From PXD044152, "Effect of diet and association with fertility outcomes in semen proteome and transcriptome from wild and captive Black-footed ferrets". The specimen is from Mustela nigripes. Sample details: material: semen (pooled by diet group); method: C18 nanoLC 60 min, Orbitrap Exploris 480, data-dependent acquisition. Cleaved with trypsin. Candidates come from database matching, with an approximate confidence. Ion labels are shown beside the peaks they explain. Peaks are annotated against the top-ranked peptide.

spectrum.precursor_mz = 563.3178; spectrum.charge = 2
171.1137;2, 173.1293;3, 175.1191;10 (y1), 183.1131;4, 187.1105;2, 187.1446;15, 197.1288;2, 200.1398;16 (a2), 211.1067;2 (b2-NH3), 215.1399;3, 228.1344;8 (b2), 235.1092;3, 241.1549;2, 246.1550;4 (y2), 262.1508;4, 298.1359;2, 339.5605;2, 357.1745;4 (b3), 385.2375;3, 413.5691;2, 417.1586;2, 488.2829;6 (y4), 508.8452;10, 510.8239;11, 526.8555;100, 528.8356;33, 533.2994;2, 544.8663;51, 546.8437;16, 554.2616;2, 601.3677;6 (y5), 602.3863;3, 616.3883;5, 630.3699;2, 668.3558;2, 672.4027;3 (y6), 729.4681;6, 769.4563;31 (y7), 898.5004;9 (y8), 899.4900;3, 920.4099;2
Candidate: NLEPAILEAR 0.99
Mods: none
Theoretical neutral mass: 1124.6190 Da
Cleavages seen: 7 of 9
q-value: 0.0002
Protein match: Phospholipase A2 (PLA2G4E, A0A8U0RFV2)
Measured neutral mass: 1124.621 Da
Order not shown by the fragments: N1-L2, L7-E8